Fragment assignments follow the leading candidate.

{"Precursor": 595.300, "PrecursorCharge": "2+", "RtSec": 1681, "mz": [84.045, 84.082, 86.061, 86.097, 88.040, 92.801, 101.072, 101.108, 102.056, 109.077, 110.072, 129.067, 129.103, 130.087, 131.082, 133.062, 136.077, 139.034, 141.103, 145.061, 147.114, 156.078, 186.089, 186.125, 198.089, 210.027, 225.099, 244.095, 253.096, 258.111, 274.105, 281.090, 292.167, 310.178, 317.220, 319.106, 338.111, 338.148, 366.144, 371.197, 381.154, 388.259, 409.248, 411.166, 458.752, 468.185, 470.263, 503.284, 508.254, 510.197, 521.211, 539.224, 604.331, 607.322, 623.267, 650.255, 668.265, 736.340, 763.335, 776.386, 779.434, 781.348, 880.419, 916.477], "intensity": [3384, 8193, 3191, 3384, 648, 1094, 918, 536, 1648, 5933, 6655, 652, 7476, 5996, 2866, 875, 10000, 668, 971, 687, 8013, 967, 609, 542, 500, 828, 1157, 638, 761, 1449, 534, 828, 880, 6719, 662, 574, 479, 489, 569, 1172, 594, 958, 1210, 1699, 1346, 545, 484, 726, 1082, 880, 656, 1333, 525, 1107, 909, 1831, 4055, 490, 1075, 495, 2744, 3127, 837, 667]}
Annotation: imm(E-H2O) (84.045) | imm(K-NH3) (84.082) | imm(L/I) (86.097) | imm(D) (88.040) | internal GA-CO (101.072) | imm(K) (101.108) | imm(E) (102.056) | imm(H) (110.072) | internal GA (129.067) | y1-H2O (129.103) | y1-NH3 (130.087) | a1 (131.082) | imm(Y) (136.077) | y1 (147.114) | internal DH-CO (225.099) | internal DH (253.096) | internal GAE (258.111) | b2 (274.105) | y2-H2O (292.167) | y2 (310.178) | internal GAEI (371.197) | internal DHGA (381.154) | y3 (409.248) | b3 (411.166) | y8++ (458.752) | b4 (468.185) | b5-H2O (521.211) | b5 (539.224) | b6-H2O (650.255) | b6 (668.265) | b7-H2O (763.335) | y7 (779.434) | b7 (781.348) | b8 (880.419)
Match: [Carbamidomethyl]-TDHGAEIVYK
Confidence: 40%
Competing matches: TD[Carbamidomethyl]HGAEIVYK (confidence 30%); another sequence or form (confidence 30%)
Precursor neutral mass: 1188.585 Da

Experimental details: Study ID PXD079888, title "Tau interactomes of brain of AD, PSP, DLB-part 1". Organism: Homo sapiens. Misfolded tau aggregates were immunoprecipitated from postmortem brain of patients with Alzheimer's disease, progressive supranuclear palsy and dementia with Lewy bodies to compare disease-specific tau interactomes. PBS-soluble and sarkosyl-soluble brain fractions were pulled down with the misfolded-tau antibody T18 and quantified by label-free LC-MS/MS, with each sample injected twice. The sample: material: postmortem brain; clinical group: progressive supranuclear palsy; treatment: pull-down with T18 anti-misfolded tau antibody. Proteolysis was carried out with trypsin. Instrument: Q Exactive, HCD.